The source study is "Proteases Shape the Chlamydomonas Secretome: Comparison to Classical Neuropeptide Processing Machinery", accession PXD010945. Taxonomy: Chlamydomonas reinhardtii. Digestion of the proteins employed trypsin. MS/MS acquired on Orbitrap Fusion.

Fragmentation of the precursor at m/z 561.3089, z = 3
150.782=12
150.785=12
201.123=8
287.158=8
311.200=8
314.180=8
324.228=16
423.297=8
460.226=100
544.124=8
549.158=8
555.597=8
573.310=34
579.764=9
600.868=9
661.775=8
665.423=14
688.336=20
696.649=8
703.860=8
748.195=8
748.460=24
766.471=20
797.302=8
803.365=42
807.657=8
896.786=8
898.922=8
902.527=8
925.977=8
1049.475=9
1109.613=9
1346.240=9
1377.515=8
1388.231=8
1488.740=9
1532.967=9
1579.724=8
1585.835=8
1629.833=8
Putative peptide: VPILLETIDDLGNNR [almost certain, 99%]
Calculated mass: 1680.9046 Da
Intensity explained: 54%
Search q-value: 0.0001
Protein match: Uncharacterized protein (CHLRE_07g321400v5, A0A2K3DJ22)
Residues: 1226-1240
Measured neutral mass: 1680.905 Da
Order not fixed by the main ion series: V1-L4, L5-E6, G12-R15
Ions assigned: 287.158 y5^2, 324.228 internal PIL, 423.297 b4, 460.226 y4, 573.310 y5, 665.423 b6, 688.336 y6, 748.460 b7-18, 766.471 b7, 803.365 y7, 1109.613 b10